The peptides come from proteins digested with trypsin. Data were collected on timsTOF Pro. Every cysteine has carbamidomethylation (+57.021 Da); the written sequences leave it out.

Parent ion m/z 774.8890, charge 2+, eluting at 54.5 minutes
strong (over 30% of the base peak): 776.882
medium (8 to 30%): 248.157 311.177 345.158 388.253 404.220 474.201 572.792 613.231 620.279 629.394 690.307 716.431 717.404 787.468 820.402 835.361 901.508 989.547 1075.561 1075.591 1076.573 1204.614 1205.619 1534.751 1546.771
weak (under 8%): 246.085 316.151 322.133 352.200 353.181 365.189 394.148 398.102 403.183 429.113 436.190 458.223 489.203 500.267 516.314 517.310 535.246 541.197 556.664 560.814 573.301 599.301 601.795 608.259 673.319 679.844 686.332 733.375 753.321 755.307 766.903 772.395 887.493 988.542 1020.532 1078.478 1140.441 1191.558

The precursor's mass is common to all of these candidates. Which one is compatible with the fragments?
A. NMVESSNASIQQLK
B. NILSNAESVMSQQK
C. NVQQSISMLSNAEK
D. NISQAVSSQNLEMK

A, which is NMVESSNASIQQLK. Matched ions (b and y): 11 for A, 0 for B, 0 for C and 0 for D.

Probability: 99%
Fragment ions: 716.431 = y_6+ | 787.468 = y_7+ | 1205.619 = y_11+ M+1 | 1075.561 = y_10+ | 345.158 = b_3+ | 629.394 = y_5+ | 1204.614 = y_11+ | 901.508 = y_8+ | 474.201 = b_4+ | 388.253 = y_3+ | 988.542 = y_9+ | 516.314 = y_4+